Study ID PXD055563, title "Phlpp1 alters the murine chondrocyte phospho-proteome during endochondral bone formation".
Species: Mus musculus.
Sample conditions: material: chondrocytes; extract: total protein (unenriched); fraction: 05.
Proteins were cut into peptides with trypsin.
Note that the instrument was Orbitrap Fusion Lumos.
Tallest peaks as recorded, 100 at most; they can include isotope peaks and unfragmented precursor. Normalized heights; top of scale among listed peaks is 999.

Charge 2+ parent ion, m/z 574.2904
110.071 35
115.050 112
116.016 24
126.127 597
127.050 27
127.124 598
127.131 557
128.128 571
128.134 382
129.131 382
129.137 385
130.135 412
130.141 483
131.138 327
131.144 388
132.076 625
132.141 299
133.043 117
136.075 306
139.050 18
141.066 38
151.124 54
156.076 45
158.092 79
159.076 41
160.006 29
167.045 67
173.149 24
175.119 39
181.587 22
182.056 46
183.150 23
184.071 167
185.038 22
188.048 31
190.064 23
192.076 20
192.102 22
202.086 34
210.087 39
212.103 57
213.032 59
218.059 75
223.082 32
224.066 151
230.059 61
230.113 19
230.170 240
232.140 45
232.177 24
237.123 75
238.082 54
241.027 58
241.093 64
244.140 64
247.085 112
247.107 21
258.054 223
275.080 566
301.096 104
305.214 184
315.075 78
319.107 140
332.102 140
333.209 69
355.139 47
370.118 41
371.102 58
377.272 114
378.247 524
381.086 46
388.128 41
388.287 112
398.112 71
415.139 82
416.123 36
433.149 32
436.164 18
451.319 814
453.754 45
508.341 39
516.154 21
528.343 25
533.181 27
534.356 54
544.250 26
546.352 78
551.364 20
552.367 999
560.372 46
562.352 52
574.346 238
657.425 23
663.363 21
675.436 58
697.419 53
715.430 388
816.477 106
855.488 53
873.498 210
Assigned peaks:
y1 +K[TMTpro] 451.319
y2 +T 552.367
y3 +Y 715.430
y4 +T 816.477
y5 +G 873.498
b2 +NC[Carbamidomethyl] 275.080
b3 +G 332.102
b4 +T 433.149
y2-H2O 534.356
y3-H2O 697.419
y5-H2O 855.488
b2-NH3 258.054
b3-NH3 315.075
b4-H2O 415.139
b4-NH3 416.123
a2 247.085
GT-H2O internal 141.066
GT internal 159.076
C[Carbamidomethyl]G-CO internal 190.064
C[Carbamidomethyl]G internal 218.059
C[Carbamidomethyl]GT-H2O internal 301.096
C[Carbamidomethyl]GT internal 319.107
Imm-C(cam) 133.043
Imm-Y 136.075
cleaved tag 305.214
reporter ion 126.127
reporter ion 127.124
reporter ion 127.131
reporter ion 128.128
reporter ion 128.134
reporter ion 129.131
reporter ion 129.137
reporter ion 130.135
reporter ion 130.141
reporter ion 131.138
reporter ion 131.144
reporter ion 132.141
First choice: NC[Carbamidomethyl]GTYTK[TMTpro]
Posterior probability: 0.98
Modified residues: carbamidomethylation on C2 and a TMTpro tag on K7
Formula: C42[13C]7H79N11[15N]2O16S
Monoisotopic mass: 1146.5664 Da
Error: -0.1 ppm
Bond coverage: 5 of 6
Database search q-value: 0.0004
From protein: Ectonucleotide pyrophosphatase/phosphodiesterase family member 1 (Enpp1, P06802)
Organism: Mus musculus
Order not fixed by the main ion series: N1-C2